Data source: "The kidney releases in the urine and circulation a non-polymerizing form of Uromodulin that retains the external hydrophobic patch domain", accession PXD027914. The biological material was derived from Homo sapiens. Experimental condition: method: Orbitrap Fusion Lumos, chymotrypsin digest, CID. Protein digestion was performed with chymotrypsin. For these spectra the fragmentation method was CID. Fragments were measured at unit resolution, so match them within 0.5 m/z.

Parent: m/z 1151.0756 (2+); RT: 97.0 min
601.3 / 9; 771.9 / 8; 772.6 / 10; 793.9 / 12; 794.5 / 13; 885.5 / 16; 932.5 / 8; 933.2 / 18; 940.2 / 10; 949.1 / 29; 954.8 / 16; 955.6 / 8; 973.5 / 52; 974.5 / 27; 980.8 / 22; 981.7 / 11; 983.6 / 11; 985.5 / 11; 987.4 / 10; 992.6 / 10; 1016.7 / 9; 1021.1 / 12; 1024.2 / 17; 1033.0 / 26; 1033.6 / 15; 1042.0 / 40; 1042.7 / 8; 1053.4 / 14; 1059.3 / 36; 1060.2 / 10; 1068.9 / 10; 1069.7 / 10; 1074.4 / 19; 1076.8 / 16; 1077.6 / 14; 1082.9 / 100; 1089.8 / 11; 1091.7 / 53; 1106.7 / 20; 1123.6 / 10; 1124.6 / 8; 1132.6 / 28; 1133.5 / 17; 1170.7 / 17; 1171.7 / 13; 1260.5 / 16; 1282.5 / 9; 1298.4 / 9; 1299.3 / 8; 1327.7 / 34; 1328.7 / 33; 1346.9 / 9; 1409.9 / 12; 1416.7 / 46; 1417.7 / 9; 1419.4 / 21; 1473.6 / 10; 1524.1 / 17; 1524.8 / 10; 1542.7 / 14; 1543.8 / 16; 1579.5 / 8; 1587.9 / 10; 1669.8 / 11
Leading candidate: LEGEEC(cam)RLSGEGVGPVNISVVT
Certainty: 90%
Could also be: nothing close
Modified residues: carbamidomethylation on C6 | Elemental formula: C96H161N27O36S | Error: +2.1 ppm | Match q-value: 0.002 | Protein: Keratin, type II cytoskeletal 5 (KRT5, P13647) | Position in protein: 474-495 | Taxon: Homo sapiens | Termini: one end was not made by the enzyme | Order taken from the database: L1-L8, G12-V13, P15-V16, N17-V20
Annotation:
601.3 / 9 unknown; 771.9 / 8 unknown; 772.6 / 10 unknown; 793.9 / 12 unknown; 794.5 / 13 unknown; 885.5 / 16 y9; 932.5 / 8 unknown; 933.2 / 18 unknown; 940.2 / 10 unknown; 949.1 / 29 unknown; 954.8 / 16 unknown; 955.6 / 8 unknown; 973.5 / 52 unknown; 974.5 / 27 unknown; 980.8 / 22 unknown; 981.7 / 11 unknown; 983.6 / 11 unknown; 985.5 / 11 unknown; 987.4 / 10 b8; 992.6 / 10 b19(2+) or y19-18(2+); 1016.7 / 9 unknown; 1021.1 / 12 unknown; 1024.2 / 17 unknown; 1033.0 / 26 unknown; 1033.6 / 15 unknown; 1042.0 / 40 b20(2+); 1042.7 / 8 unknown; 1053.4 / 14 unknown; 1059.3 / 36 unknown; 1060.2 / 10 unknown; 1068.9 / 10 unknown; 1069.7 / 10 unknown; 1074.4 / 19 b9; 1076.8 / 16 unknown; 1077.6 / 14 unknown; 1082.9 / 100 unknown; 1089.8 / 11 unknown; 1091.7 / 53 b21(2+); 1106.7 / 20 unknown; 1123.6 / 10 unknown; 1124.6 / 8 unknown; 1132.6 / 28 unknown; 1133.5 / 17 unknown; 1170.7 / 17 y12; 1171.7 / 13 y12 M+1; 1260.5 / 16 b11; 1282.5 / 9 unknown; 1298.4 / 9 unknown; 1299.3 / 8 unknown; 1327.7 / 34 unknown; 1328.7 / 33 unknown; 1346.9 / 9 unknown; 1409.9 / 12 unknown; 1416.7 / 46 b13; 1417.7 / 9 b13 M+1; 1419.4 / 21 unknown; 1473.6 / 10 b14; 1524.1 / 17 unknown; 1524.8 / 10 unknown; 1542.7 / 14 a15; 1543.8 / 16 unknown; 1579.5 / 8 unknown; 1587.9 / 10 unknown; 1669.8 / 11 b16